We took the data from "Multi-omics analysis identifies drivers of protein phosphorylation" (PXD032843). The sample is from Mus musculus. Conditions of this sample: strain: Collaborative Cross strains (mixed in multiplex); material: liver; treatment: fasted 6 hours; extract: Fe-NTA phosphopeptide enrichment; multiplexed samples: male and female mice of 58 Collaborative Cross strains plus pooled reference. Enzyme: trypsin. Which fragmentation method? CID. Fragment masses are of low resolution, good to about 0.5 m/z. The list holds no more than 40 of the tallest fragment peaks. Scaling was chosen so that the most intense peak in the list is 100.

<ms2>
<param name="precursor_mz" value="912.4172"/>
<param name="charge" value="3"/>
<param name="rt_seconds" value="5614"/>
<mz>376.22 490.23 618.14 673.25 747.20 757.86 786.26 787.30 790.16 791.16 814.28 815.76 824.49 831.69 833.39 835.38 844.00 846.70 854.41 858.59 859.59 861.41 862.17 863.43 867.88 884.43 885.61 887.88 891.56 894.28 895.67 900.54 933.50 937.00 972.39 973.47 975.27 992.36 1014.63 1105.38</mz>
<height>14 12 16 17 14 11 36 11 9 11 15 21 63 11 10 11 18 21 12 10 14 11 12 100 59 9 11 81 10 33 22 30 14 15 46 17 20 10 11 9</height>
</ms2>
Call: (+229.16)-DNLTLWTS(+79.97)DM(+15.99)QGDGEEQNK(+229.16) 0.90 / (+229.16)-DNLTLWT(+79.97)SDM(+15.99)QGDGEEQNK(+229.16) 0.10
Too few site-determining ions to place the modification firmly.
Modified residues: a TMT 6/10/11-plex tag on the N-terminus, phosphorylation on S8, oxidation on M10 and a TMT 6/10/11-plex tag on K19 | Elemental formula: C105[13C]8H178N27[15N]2O45PS | Monoisotopic mass: 2734.2199 Da | Precursor error: +3.6 ppm | Bond coverage: 10 of 18 | Protein match: 14-3-3 protein epsilon (Ywhae, P62259) | Position in protein: 226-244 | Neutral mass: 2734.230 Da | Order not fixed by the main ion series: D1-T4, S8-Q11, G12-D13, G14-E15
Fragment assignments (top candidate): {"b6": 972.39, "b5": 786.26, "b11^2": 815.76, "y14^2": 975.27, "b4": 673.25, "b6 iso1": 973.47, "y3": 618.14, "y6": 933.50, "y4": 747.20, "y1": 376.22, "y2": 490.23, "b12-H2O^2": 835.38, "y12^2": 831.69, "b5 iso1": 787.30, "y13-H3PO4^2": 833.39, "y8": 1105.38}